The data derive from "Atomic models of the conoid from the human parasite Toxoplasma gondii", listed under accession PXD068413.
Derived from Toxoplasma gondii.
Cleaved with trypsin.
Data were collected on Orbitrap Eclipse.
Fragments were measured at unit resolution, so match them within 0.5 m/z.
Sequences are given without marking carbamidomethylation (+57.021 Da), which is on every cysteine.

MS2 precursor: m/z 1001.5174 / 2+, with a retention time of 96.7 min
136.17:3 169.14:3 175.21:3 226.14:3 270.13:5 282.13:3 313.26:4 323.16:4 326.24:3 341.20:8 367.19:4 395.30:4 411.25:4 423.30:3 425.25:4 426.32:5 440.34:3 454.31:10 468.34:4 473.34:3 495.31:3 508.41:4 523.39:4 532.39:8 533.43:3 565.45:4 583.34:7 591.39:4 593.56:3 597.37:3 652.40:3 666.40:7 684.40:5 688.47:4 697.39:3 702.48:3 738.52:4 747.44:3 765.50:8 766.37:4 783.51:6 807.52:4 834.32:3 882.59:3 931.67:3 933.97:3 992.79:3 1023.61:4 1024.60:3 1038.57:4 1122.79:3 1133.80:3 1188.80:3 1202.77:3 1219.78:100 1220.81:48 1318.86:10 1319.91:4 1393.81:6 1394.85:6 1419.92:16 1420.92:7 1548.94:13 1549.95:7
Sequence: DGPALETVPVSEFQPIFR (confidence 99%)
PTMs: none | Calculated mass: 2001.0207 Da | Mass error: -0.2 ppm | Intensity explained: 71% | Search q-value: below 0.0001 | Protein match: Guanylate-binding protein (TGME49_310220, S8G3K6) | Protein positions: 1051-1068 | Neutral mass: 2001.020 Da
Matched peaks: y1 = 175.21 | y4 = 532.39 | y6 = 807.52 | y8 = 1023.61 | y9 = 1122.79 | y10 = 1219.78 | y11 = 1318.86 | y12 = 1419.92 | y13 = 1548.94 | b3 = 270.13 | b4 = 341.20 | b5 = 454.31 | b6 = 583.34 | b7 = 684.40 | b8 = 783.51 | y10-NH3 = 1202.77 | b4-H2O = 323.16 | b6-H2O = 565.45 | b7-H2O = 666.40 | b8-H2O = 765.50 | a4 = 313.26 | a5 = 426.32 | y4 13C = 533.43 | b8-H2O 13C = 766.37 | y8 13C = 1024.60 | y10 13C = 1220.81 | y11 13C = 1319.91 | y12 13C = 1420.92